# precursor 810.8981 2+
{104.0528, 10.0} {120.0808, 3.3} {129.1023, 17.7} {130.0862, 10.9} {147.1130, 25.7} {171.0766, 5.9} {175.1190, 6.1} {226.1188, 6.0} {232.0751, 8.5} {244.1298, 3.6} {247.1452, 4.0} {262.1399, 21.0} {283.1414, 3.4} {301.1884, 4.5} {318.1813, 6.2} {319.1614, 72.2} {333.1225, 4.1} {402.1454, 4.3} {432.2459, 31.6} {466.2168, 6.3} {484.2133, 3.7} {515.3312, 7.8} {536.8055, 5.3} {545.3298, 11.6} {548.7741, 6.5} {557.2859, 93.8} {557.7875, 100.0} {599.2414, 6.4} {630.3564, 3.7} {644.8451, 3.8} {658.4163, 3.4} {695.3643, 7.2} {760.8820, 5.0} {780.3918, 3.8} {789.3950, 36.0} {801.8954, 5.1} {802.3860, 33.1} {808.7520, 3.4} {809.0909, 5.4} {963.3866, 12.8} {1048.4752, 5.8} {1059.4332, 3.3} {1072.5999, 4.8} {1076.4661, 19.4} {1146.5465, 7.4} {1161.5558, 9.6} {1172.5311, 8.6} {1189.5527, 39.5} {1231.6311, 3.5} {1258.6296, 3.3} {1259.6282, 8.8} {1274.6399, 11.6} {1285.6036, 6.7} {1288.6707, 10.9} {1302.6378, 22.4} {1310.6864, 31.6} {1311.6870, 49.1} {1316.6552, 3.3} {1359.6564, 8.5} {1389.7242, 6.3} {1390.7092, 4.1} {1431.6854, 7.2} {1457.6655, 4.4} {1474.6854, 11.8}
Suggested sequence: [+43.0058]-GMTSEERELLIGDK (prob. 0.85)
Modifications: carbamylation on the N-terminus
Formula: C66H113N19O26S
Theoretical neutral mass: 1619.7825 Da
Mass error: -0.5 ppm
Explained intensity: 52%
Bonds covered: 10 of 13
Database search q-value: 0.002
Ion assignments:
{104.0528, 10.0}(M immonium) {120.0808, 3.3}(unknown) {129.1023, 17.7}(y1-H2O) {130.0862, 10.9}(y1-NH3) {147.1130, 25.7}(y1) {171.0766, 5.9}(unknown) {175.1190, 6.1}(unknown) {226.1188, 6.0}(unknown) {232.0751, 8.5}(b2) {244.1298, 3.6}(y2-H2O) {247.1452, 4.0}(unknown) {262.1399, 21.0}(y2) {283.1414, 3.4}(unknown) {301.1884, 4.5}(unknown) {318.1813, 6.2}(unknown) {319.1614, 72.2}(y3) {333.1225, 4.1}(b3) {402.1454, 4.3}(b4-H2O) {432.2459, 31.6}(y4) {466.2168, 6.3}(unknown) {484.2133, 3.7}(unknown) {515.3312, 7.8}(unknown) {536.8055, 5.3}(y9^2) {545.3298, 11.6}(y5) {548.7741, 6.5}(unknown) {557.2859, 93.8}(unknown) {557.7875, 100.0}(unknown) {599.2414, 6.4}(unknown) {630.3564, 3.7}(unknown) {644.8451, 3.8}(y11^2) {658.4163, 3.4}(y6) {695.3643, 7.2}(y12^2) {760.8820, 5.0}(y13^2) {780.3918, 3.8}(unknown) {789.3950, 36.0}(unknown) {801.8954, 5.1}(prec-H2O^2) {802.3860, 33.1}(prec-NH3^2) {808.7520, 3.4}(unknown) {809.0909, 5.4}(unknown) {963.3866, 12.8}(b8) {1048.4752, 5.8}(a9) {1059.4332, 3.3}(b9-NH3) {1072.5999, 4.8}(y9) {1076.4661, 19.4}(b9) {1146.5465, 7.4}(unknown) {1161.5558, 9.6}(a10) {1172.5311, 8.6}(b10-NH3) {1189.5527, 39.5}(b10) {1231.6311, 3.5}(unknown) {1258.6296, 3.3}(unknown) {1259.6282, 8.8}(unknown) {1274.6399, 11.6}(a11) {1285.6036, 6.7}(b11-NH3) {1288.6707, 10.9}(y11) {1302.6378, 22.4}(b11) {1310.6864, 31.6}(unknown) {1311.6870, 49.1}(unknown) {1316.6552, 3.3}(unknown) {1359.6564, 8.5}(b12) {1389.7242, 6.3}(y12) {1390.7092, 4.1}(unknown) {1431.6854, 7.2}(unknown) {1457.6655, 4.4}(b13-NH3) {1474.6854, 11.8}(b13)

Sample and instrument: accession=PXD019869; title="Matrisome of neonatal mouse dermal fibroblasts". Source organism: Mus musculus. Sample conditions: material: extracellular matrix deposited by neonatal dermal fibroblasts; genotype: wild type; extract: decellularized matrix, urea solubilized, deglycosylated, Lys-C/trypsin digest. The proteins had been digested by trypsin. Measurements were performed with LTQ Orbitrap Velos as the instrument.